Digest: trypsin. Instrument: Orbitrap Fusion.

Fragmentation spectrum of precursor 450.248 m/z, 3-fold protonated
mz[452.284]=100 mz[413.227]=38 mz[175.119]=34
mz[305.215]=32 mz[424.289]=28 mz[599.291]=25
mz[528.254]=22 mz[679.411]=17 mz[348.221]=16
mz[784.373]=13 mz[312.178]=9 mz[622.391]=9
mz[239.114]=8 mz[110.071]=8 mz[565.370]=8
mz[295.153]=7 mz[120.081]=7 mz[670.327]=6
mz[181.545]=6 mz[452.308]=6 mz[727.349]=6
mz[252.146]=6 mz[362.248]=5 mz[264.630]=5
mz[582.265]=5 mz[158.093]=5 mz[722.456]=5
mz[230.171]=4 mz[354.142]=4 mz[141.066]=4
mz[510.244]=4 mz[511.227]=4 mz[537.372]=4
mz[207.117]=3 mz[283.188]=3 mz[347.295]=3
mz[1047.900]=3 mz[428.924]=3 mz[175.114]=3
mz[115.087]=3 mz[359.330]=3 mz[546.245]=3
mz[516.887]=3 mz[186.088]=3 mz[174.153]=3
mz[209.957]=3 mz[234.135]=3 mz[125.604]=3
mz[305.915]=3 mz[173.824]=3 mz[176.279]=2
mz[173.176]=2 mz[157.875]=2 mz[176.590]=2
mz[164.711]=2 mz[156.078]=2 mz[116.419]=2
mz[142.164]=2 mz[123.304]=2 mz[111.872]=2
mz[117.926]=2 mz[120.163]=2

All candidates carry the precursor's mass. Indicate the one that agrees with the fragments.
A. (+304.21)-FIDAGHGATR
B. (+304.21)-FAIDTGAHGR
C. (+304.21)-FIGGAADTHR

Option C, (+304.21)-FIGGAADTHR. b and y ions that find a matching peak: 4 for A, 2 for B and 14 for C.

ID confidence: 0.99
Annotation:
  110.071 immonium H
  120.081 immonium F
  158.093 y1-NH3
  175.119 y1
  186.088 GGA internal
  207.117 y3^2
  239.114 TH internal
  264.630 y4^2
  295.153 y2-NH3
  305.215 tag ion
  312.178 y2
  354.142 DTH internal
  413.227 y3
  424.289 a1
  452.284 b1
  510.244 y4-H2O
  511.227 y4-NH3
  528.254 y4
  537.372 a2
  565.370 b2
  582.265 y5-NH3
  599.291 y5
  622.391 b3
  670.327 y6
  679.411 b4
  727.349 y7
  784.373 y8